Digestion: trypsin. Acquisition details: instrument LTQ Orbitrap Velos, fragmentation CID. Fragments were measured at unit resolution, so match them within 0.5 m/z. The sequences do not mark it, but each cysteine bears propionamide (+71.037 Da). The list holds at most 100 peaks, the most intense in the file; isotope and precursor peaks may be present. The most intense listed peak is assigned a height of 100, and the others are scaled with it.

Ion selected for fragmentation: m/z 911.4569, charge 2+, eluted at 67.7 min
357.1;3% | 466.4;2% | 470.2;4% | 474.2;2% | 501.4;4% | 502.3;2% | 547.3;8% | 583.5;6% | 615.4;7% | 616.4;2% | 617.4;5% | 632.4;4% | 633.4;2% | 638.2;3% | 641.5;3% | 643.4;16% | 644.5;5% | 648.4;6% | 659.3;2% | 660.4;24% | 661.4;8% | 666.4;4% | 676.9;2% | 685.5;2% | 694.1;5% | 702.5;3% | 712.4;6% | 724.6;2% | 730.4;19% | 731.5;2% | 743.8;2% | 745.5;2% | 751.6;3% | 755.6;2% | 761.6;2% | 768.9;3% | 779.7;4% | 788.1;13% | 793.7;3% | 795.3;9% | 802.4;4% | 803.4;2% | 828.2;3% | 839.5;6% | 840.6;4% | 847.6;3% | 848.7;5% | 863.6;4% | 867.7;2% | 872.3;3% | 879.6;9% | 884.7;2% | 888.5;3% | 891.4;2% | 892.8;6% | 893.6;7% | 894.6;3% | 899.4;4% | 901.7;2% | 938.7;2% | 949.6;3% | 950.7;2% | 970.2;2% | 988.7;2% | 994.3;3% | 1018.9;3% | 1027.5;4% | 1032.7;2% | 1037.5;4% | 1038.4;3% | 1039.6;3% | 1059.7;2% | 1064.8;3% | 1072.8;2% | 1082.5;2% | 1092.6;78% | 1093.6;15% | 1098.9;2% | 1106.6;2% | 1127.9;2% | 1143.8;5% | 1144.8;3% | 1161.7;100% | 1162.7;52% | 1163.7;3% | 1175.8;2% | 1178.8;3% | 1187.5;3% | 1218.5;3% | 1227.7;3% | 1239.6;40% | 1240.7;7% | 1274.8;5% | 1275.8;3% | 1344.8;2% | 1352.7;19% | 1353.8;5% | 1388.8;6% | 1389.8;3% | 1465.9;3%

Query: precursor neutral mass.
1820.899 Da, from (m/z − 1.00728) × 2.

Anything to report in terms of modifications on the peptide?
Yes. Modification entry: oxidation on M7.

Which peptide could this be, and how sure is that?
#1 GLDALIM(ox)PSIAEESFGR | secure, 99%

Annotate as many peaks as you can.
b4 (357.1); y4 (466.4); b5 (470.2); b6 (583.5); a7 (702.5); b7-18 (712.4); b7 (730.4); b7 iso1 (731.5); y7 (795.3); b10 (1027.5); y10 (1092.6); y10 iso1 (1093.6); b12 (1227.7); y11 (1239.6); y11 iso1 (1240.7); y12 (1352.7); y12 iso1 (1353.8)